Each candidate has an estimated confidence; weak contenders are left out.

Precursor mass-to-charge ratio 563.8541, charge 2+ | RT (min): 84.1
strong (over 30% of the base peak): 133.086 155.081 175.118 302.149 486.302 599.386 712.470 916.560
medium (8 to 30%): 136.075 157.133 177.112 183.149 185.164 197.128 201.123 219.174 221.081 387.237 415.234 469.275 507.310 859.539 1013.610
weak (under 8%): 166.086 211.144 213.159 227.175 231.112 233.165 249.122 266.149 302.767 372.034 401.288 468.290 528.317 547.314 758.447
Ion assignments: y1 +R 175.118, y4 +PTI 486.302, y5 +L 599.386, y6 +I 712.470, y7 +F 859.539, y8 +G 916.560, y9 +P 1013.610, y9 2+ 507.310, b2 +IP 211.144, b4 +GF 415.234, b5 +I 528.317, y4-H2O 468.290, y4-NH3 469.275, a2 183.149, a4 387.237, internal PG 155.081, internal IL 227.175, internal PGF 302.149
Assignment: IPGFILPTIR, 0.99
Formula: C55H91N13O12; Error: +2.3 ppm; Share of listed intensity explained: 71%; Bond coverage: 7 of 9; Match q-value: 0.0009; Order not fixed by the main ion series: P7-I9

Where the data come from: Proteins were proteolysed with trypsin. Spectra from Q Exactive.